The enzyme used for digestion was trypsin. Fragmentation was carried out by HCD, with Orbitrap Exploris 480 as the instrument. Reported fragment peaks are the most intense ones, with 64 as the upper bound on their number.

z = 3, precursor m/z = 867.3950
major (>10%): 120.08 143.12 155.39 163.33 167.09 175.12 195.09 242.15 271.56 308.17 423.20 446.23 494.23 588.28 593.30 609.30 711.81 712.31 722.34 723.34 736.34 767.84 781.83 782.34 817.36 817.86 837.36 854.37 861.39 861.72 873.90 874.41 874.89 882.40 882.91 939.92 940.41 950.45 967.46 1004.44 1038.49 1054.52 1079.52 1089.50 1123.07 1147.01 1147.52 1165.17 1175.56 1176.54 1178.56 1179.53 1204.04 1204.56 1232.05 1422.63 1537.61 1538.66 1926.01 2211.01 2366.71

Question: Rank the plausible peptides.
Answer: HGIDAVEDLLDSC(cam)HALMNYGVDR
Confidence in the match: fairly confident, 90%

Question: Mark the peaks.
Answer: b2 195.09 | y9 1038.49 | y8 967.46 | precursor-NH3 3+ 861.72 | b3 308.17 | y22 2+ 1232.05 | y7 854.37 | y1 175.12 | b11 1178.56 | b8 837.36 | y6 723.34 | y12 2+ M+1 712.31 | y10 2+ 588.28 | b14 2+ M+1 782.34 | y12 2+ 711.81 | y20 2+ 1147.01 | b15 2+ M+1 817.86 | b9 950.45 | b14 2+ 781.83 | y16 2+ 939.92 | b5 494.23 | b15 2+ 817.36 | y10 1175.56 | y17 2+ 1004.44 | b7 722.34 | b4 423.20 | b16 2+ 873.90 | b6 593.30 | y12 1422.63 | y15 2+ 882.40 | a2 167.09 | precursor-H2O 3+ 861.39 | y5 609.30 | b21-NH3 2+ 1147.52 | y19 2+ 1089.50 | y13 1537.61 | y4 446.23